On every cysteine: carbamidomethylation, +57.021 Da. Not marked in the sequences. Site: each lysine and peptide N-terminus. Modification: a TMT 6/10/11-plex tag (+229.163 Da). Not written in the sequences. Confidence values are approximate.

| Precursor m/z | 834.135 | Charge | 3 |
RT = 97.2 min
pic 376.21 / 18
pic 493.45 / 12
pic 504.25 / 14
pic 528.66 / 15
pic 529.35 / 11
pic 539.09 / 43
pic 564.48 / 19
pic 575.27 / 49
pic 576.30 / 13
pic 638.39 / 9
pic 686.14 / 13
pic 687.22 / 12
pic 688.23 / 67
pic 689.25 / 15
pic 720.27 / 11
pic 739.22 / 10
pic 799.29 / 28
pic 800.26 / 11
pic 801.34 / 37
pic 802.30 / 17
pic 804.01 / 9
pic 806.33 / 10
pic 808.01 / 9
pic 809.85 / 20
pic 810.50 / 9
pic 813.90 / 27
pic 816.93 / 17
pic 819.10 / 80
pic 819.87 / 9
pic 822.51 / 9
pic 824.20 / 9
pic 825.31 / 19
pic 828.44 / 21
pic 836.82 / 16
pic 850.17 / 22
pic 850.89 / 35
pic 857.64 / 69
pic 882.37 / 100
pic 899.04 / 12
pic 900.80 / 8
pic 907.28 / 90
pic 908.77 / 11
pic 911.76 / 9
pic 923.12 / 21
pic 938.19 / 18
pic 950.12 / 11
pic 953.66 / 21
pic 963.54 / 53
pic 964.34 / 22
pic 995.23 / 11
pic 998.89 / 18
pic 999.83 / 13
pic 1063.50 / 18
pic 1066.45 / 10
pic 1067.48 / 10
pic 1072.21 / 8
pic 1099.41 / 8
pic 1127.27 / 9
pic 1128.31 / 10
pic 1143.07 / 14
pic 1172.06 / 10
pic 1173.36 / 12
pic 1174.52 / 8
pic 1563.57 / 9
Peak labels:
376.21 y1
504.25 y2
575.27 y3
576.30 y3 13C
686.14 b4
688.23 y4
689.25 y4 13C
799.29 b5
800.26 b5 13C
801.34 y5
802.30 y5 13C
850.89 b13 2+
907.28 b14 2+
938.19 y6
963.54 b15 2+
995.23 y7
998.89 b16 2+
1066.45 y8
1072.21 y17 2+
Call: QTNIIWAAFCAGHLIAQK (0.99)
PTMs: only the fixed ones | Elemental formula: C109[13C]8H184N28[15N]2O28S | Share of listed intensity explained: 39% | Cleavages seen: 11 of 17 | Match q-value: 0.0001

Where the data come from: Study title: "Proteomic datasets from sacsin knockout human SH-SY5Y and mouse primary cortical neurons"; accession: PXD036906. The specimen is from Mus musculus. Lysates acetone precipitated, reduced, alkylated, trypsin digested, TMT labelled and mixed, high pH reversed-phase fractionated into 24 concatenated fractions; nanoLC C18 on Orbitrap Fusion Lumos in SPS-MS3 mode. The proteins were cleaved with trypsin. Fragmentation was carried out by CID. MS2 resolution: low (0.5 m/z tolerance).